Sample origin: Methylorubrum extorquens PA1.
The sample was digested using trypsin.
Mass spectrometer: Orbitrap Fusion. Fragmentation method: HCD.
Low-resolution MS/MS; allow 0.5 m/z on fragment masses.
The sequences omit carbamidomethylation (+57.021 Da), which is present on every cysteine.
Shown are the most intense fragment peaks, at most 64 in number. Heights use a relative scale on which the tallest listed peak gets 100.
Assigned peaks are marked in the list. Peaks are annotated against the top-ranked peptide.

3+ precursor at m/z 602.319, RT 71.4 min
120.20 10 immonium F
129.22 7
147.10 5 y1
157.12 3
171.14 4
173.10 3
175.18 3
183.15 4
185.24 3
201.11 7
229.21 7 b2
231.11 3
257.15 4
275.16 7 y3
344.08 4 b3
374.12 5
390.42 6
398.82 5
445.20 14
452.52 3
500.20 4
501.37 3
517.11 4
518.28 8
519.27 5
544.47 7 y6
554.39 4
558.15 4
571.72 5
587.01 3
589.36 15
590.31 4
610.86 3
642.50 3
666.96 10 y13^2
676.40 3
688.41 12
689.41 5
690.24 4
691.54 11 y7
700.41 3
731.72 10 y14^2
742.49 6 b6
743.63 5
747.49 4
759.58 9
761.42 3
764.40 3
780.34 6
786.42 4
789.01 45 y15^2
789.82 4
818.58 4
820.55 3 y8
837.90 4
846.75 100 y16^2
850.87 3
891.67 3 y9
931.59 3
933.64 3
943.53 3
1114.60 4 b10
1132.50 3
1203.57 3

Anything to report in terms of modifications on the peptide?
No, nothing to report.

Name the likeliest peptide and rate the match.
IDDELRTAAEFVAVGAK
Confidence in the match: firm, 99%

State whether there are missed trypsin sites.
1 missed, following R6.

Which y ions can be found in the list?
y1, y3, y6, y7, y8, y9, y13, y14, y15 and y16.

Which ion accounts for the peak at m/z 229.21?
The peak at m/z 229.21 comes from b2, that is, the first 2 residues (ID), charge 1+.

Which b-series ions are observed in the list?
b2, b3, b6 and b10.